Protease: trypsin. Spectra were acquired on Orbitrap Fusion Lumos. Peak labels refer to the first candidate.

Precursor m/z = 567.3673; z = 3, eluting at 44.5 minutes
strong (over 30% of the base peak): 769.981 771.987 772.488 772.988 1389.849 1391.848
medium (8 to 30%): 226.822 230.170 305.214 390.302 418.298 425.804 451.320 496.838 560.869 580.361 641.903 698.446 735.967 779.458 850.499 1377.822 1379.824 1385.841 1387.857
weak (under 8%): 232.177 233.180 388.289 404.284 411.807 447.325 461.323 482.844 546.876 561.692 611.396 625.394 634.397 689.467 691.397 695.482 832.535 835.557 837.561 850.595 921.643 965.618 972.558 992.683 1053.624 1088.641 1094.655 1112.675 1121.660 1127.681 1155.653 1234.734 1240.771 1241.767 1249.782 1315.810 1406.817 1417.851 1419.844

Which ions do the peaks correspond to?
- 451.320: y1
- 580.361: y2
- 779.458: y4
- 850.499: y5
- 641.903: y6++
- 418.298: b1
- 850.595: b2
- 425.804: b2++
- 921.643: b3
- 461.323: b3++
- 992.683: b4
- 496.838: b4++
- 560.869: b5++
- 1249.782: b6
- 625.394: b6++
- 691.397: y3-NH3
- 390.302: a1
- 561.692: parent-NH3+++
- 305.214: cleaved tag

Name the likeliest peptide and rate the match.
1) [TMTpro]-IK[TMTpro]AAQEK[TMTpro] (near certain, 99%)

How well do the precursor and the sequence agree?
By calculation the m/z is 567.3677, which means an error of -0.8 ppm.

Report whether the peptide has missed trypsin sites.
Uncut after K2; total 1.

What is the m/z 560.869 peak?
m/z 560.869, ion b5++, the first 5 residues (IKAAQ), charge 2+.